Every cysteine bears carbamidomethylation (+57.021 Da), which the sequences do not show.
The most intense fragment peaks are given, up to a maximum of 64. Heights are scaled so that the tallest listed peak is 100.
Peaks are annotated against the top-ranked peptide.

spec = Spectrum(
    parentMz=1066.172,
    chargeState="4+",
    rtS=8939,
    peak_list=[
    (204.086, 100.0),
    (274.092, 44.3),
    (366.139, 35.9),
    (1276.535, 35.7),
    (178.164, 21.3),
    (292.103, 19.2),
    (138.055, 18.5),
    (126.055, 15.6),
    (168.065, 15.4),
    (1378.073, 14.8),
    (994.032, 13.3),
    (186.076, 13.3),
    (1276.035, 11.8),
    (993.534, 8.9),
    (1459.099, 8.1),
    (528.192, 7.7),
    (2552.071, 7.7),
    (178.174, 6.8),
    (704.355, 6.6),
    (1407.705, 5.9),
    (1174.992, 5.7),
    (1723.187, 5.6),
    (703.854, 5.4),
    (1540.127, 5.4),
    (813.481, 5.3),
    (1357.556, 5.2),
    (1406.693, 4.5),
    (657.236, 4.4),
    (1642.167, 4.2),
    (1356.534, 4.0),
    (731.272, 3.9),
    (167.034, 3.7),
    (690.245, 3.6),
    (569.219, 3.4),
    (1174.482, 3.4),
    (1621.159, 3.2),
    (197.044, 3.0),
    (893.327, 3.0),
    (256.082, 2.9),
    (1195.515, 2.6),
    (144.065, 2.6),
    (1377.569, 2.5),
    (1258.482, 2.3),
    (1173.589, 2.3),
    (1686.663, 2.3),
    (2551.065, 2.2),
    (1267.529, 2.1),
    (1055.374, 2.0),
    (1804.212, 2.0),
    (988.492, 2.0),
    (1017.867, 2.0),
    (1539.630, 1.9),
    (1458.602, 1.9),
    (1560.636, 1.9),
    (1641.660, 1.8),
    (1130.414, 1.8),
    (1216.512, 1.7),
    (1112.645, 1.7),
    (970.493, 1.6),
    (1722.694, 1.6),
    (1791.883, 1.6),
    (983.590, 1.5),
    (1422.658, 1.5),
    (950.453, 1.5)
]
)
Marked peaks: -
Best hit: no confident match
Observed mass: 4260.659 Da

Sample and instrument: Recorded for this sample: organism: Mus musculus; material: brain; treatment: untreated; extract: C18 desalting, MAX then HILIC glycopeptide enrichment. Proteins were proteolysed with trypsin. Instrument: Orbitrap Fusion Lumos, HCD.